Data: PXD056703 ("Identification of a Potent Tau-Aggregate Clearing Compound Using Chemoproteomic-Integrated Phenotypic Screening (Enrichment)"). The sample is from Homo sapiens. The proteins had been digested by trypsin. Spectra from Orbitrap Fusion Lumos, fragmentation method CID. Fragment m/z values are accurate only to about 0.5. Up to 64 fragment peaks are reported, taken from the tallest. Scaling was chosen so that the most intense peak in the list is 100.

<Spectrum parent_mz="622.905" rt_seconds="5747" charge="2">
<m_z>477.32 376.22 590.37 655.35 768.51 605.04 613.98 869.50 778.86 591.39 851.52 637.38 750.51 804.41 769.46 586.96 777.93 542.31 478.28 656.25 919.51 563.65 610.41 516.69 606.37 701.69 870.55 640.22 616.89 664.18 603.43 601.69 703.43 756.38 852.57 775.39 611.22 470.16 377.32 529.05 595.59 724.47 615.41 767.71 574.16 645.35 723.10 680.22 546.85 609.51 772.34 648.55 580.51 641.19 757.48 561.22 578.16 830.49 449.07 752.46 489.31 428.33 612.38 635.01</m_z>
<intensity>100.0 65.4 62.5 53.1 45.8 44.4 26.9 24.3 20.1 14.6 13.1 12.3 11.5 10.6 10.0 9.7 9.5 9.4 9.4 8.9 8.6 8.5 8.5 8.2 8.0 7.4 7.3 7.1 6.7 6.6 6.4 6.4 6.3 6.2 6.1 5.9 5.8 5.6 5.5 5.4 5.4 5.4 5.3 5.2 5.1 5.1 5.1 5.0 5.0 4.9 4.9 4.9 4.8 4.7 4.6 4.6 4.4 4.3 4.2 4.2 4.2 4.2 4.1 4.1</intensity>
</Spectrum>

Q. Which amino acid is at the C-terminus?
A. Lysine [K].

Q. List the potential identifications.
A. VIIDTLITK(tmt)
Confidence: high
Also possible: none

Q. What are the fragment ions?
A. y1 (376.22); y2 (477.32); y3 (590.37); y4 (703.43); y5 (804.41); y6 (919.51); b5 (542.31); b6 (655.35); b7 (768.51); b8 (869.50); b6-H2O (637.38); b7-H2O (750.51); b8-H2O (851.52); p-H2O^2 (613.98); y1 iso1 (377.32); y2 iso1 (478.28); y3 iso1 (591.39); b6 iso1 (656.25); b7 iso1 (769.46); b8-H2O iso1 (852.57); b8 iso1 (870.55)

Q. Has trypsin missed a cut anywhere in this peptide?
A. Missed sites: 0.

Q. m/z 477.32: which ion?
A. m/z 477.32 corresponds to y2, i.e. the last 2 residues (TK), charge 1+.

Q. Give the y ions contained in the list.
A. y1, y2, y3, y4, y5 and y6.